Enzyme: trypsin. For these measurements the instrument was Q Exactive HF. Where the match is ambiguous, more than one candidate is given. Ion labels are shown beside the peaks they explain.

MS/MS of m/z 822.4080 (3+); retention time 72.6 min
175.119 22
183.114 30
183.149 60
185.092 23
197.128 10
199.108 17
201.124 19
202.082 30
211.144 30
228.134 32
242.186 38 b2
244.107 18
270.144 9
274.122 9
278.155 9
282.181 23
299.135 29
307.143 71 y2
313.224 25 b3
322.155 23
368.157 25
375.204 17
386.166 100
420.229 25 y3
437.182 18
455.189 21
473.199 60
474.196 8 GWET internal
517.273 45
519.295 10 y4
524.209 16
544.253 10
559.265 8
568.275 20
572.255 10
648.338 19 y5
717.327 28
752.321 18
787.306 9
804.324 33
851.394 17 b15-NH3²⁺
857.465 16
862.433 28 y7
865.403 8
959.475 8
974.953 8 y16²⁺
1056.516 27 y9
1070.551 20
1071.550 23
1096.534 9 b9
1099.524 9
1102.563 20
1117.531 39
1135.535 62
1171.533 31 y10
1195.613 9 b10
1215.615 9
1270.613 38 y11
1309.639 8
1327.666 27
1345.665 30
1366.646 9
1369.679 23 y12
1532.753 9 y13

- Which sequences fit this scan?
  LKAFGWETYVVDGHDVEVLC(+57.02)K [0.99]

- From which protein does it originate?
  transketolase (DPMN_120702, A0A9D4GS34), residues 206 to 226 (not unique: other genes encoding it, 1).